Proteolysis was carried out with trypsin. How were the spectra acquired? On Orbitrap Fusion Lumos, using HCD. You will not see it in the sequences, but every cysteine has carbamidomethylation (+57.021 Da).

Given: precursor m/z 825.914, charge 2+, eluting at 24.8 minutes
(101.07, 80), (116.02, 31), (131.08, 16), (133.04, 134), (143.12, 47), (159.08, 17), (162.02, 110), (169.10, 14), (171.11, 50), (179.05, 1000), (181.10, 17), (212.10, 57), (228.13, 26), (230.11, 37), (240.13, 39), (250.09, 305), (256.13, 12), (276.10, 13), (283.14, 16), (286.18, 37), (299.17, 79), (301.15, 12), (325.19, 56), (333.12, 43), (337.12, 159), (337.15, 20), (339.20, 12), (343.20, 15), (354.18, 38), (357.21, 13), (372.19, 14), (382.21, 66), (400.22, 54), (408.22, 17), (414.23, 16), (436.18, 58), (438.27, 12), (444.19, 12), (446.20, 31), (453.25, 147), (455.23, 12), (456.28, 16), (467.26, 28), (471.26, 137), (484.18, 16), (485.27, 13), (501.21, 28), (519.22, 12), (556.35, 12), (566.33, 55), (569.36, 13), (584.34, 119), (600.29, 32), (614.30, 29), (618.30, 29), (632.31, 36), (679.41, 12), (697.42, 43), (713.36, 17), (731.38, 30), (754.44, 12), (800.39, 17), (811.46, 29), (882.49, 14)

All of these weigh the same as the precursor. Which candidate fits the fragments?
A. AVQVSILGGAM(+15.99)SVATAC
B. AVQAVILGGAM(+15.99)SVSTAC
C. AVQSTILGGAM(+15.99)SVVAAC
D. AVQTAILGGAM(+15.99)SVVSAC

Answer D: AVQTAILGGAM(+15.99)SVVSAC. Match counts for b and y ions: 5 for A, 4 for B, 4 for C and 13 for D.

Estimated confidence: 99%
Assignments: 101.07 (imm(Q)); 131.08 (int SA-CO); 133.04 (imm(C(cam))); 143.12 (a2); 159.08 (int SA); 171.11 (b2); 179.05 (y1); 212.10 (int QT-H2O); 228.13 (int VQ); 230.11 (int QT); 250.09 (y2); 276.10 (int GAM(+15.99)); 283.14 (int QTA-H2O); 286.18 (int TAI); 299.17 (b3); 301.15 (int QTA); 333.12 (int GGAM(+15.99)); 337.12 (y3); 357.21 (int VVSA); 382.21 (b4-H2O); 400.22 (b4); 414.23 (int QTAI); 436.18 (y4); 453.25 (b5-H2O); 471.26 (b5); 556.35 (a6); 566.33 (b6-H2O); 584.34 (b6); 679.41 (b7-H2O); 697.42 (b7); 754.44 (b8); 811.46 (b9); 882.49 (b10)